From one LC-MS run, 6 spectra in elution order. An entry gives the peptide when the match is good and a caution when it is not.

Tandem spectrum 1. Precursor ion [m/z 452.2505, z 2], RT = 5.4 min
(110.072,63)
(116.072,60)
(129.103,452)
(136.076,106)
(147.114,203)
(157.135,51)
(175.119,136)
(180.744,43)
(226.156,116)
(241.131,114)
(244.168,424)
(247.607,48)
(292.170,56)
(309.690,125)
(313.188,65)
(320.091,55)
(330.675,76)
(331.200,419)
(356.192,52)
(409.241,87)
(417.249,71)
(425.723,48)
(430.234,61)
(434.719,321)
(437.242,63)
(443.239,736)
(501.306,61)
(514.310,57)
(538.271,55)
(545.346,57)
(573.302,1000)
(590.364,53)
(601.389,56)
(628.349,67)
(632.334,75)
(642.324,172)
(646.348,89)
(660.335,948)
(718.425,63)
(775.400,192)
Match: TRLSDSPK (favoured)
Identified fragments: 129.103: y1-H2O+ | 147.114: y1+ | 226.156: y2-H2O+ | 241.131: b2-NH3+ | 244.168: y2+ | 313.188: y3-H2O+ | 330.675: b6++ | 331.200: y3+ | 573.302: b5+ | 642.324: b6-H2O+ | 646.348: y6+ | 660.335: b6+

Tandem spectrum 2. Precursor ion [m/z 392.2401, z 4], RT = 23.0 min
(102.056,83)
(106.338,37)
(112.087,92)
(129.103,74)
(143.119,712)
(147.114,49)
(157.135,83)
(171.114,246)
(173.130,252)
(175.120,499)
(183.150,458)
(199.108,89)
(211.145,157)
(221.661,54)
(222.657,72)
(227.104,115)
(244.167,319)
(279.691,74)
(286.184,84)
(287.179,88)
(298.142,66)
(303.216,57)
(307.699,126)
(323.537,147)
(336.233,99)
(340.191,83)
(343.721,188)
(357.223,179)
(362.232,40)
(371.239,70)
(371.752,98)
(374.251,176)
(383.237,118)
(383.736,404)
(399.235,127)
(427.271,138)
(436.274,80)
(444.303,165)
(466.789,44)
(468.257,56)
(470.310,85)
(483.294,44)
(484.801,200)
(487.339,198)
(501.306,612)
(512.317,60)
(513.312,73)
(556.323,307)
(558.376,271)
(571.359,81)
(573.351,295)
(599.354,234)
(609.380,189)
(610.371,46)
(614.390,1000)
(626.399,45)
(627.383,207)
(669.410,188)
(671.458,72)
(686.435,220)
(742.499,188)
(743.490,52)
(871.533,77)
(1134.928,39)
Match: none found
Several fragments fit a peptide of similar m/z: SLRLEPEALALAKR/4 at m/z 392.49, with 175.120: y1+ | 303.216: y2+ | 357.223: b3+ | 374.251: y3+ | 470.310: b4+ | 487.339: y4+ | 558.376: y5+ | 599.354: b5+ | 671.458: y6+ | 742.499: y7+ | 871.533: y8+

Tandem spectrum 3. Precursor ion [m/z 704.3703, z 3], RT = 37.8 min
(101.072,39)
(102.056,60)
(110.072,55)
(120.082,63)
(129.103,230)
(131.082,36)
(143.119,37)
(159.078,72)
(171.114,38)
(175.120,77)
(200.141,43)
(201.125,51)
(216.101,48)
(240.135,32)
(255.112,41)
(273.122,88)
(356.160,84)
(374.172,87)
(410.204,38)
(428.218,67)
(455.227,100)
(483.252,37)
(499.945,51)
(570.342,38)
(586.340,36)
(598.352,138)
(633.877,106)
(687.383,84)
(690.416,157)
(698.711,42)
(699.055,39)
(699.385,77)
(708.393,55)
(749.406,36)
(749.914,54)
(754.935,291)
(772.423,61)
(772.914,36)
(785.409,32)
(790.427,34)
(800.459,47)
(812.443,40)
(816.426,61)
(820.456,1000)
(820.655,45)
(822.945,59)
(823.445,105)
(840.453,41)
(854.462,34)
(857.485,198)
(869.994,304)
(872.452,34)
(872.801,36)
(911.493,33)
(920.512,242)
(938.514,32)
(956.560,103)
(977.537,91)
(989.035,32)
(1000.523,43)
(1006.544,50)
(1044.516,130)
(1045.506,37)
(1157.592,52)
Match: unknown

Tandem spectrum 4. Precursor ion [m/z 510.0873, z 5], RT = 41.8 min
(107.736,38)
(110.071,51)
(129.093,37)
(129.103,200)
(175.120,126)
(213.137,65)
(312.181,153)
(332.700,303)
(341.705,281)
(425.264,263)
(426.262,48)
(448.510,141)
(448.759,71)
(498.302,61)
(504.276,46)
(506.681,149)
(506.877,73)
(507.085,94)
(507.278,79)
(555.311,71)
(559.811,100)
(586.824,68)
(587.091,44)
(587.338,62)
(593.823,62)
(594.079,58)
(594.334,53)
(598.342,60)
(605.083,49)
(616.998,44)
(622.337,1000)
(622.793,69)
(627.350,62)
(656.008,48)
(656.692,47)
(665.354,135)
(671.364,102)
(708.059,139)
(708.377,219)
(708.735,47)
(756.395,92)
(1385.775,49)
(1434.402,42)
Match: no reliable match

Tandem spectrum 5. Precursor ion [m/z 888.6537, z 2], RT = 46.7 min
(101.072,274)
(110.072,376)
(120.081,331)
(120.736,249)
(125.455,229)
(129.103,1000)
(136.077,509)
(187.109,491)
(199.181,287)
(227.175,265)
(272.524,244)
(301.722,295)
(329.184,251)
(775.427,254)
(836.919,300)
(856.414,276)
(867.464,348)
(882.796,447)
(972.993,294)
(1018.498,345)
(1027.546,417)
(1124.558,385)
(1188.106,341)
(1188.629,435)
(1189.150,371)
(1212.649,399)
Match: unknown

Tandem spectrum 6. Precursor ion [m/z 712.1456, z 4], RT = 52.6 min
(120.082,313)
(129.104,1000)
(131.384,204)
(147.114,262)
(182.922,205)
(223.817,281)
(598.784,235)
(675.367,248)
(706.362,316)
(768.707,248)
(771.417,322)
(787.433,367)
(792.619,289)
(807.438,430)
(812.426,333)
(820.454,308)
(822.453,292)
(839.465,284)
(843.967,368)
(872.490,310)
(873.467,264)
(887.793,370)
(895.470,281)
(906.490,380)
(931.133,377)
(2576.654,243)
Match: not identified

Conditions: The sample was taken from Acididesulfobacillus acetoxydans. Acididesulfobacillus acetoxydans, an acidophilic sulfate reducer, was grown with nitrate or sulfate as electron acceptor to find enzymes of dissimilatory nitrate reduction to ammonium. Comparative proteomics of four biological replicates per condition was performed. Sample details: strain: DSM 29876; material: cells; medium: anoxic basal medium with glycerol and yeast extract; time: mid-exponential phase; treatment: sulfate as electron acceptor (20 mM sulfate). For digestion, trypsin was used. The spectra come from Orbitrap Exploris 480, and fragmentation was by HCD.